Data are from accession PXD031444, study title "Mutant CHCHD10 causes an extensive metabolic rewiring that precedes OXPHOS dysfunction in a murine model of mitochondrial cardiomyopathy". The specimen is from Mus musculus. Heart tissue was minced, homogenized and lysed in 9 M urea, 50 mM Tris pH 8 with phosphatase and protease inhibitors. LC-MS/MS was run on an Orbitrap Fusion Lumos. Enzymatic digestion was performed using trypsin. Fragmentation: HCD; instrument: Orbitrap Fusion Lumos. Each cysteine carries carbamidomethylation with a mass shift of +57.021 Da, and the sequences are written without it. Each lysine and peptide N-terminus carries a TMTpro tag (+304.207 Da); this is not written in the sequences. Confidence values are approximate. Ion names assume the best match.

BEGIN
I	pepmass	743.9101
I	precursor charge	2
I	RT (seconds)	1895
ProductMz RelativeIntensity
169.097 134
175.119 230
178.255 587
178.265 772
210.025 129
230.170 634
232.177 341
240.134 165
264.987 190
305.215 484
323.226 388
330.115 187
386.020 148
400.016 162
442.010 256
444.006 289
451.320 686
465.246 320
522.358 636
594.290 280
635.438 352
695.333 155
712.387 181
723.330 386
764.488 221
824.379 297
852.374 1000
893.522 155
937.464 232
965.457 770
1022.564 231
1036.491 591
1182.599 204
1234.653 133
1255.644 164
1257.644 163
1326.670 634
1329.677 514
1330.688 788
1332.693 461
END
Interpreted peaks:
305.22 → whole tag
451.32 → y1
465.25 → b1
522.36 → y2
594.29 → b2
635.44 → y3
695.33 → a3
723.33 → b3
764.49 → y4
824.38 → a4
852.37 → b4
893.52 → y5
937.46 → a5
965.46 → b5
1022.56 → y6
1036.49 → b6
Peptide candidates:
#1 CEEELAK - 0.99
Elemental formula: C51[13C]14H109N11[15N]4O21S
Mass error: +4.2 ppm
Matched intensity: 46%
Protein match: Kinesin-1 heavy chain (Kif5b, Q61768)
Organism: Mus musculus